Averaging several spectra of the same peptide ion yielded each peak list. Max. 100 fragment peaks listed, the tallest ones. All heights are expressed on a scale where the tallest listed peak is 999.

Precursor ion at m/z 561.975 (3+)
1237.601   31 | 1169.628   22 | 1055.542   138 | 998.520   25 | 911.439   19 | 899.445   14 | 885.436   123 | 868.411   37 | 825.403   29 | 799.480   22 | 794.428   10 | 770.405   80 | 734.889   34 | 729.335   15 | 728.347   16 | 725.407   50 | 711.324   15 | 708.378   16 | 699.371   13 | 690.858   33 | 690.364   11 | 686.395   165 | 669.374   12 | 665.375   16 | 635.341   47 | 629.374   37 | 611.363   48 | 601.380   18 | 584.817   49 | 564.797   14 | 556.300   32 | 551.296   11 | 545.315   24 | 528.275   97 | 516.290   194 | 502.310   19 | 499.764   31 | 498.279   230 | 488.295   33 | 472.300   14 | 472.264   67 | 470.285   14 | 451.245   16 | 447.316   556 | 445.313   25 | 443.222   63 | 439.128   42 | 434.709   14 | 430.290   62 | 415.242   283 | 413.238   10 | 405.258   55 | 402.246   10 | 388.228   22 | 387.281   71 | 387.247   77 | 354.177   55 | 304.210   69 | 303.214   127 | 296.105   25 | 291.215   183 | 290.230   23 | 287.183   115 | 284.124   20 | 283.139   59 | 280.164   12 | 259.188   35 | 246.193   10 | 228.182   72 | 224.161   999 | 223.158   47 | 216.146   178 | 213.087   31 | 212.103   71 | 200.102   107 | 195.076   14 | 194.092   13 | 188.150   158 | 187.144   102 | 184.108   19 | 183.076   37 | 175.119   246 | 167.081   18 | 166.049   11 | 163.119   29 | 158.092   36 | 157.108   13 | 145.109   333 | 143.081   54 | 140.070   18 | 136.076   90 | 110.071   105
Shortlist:
1) [+144.1021]-AAQTIGIC[+57.0215]YDK[+144.1021]R, probability 0.99
Mods: an iTRAQ 4-plex tag on the N-terminus, carbamidomethylation on C8 and an iTRAQ 4-plex tag on K11
Elemental formula: C67[13C]6H122N20[15N]2O21S
Explained intensity: 74%
Bonds covered: 10 of 11
Order not shown by the fragments: Y9-D10
Ions assigned:
ion	m/z
imm Y	136.076
intact tag	145.109
y1-H2O	157.108
y1-NH3	158.092
y1	175.119
a1	188.150
int AQ	200.102
b1	216.146
y2 2+	224.161
a2	259.188
b2	287.183
a3	387.247
int DK[+144.1021]	388.228
b3	415.242
y2-NH3	430.290
y5-NH3 2+	434.709
int C[+57.0215]YD	439.128
y5 2+	443.222
y2	447.316
a4	488.295
b4-H2O	498.279
y6 2+	499.764
b4	516.290
y7 2+	528.275
y3-NH3	545.315
int YDK[+144.1021]	551.296
p-NH3 3+	556.300
y8 2+	584.817
a5	601.380
b5-H2O	611.363
b5	629.374
y9 2+	635.341
b6-NH3	669.374
b6	686.395
y10-H2O 2+	690.364
y10-NH3 2+	690.858
y10 2+	699.371
y4-NH3	708.378
int C[+57.0215]YDK[+144.1021]	711.324
y4	725.407
y11 2+	734.889
b7	799.480
y5-NH3	868.411
y5	885.436
y6	998.520
y7	1055.542
b10	1237.601

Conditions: This one is from Plasmodium falciparum. Fragmentation used: HCD.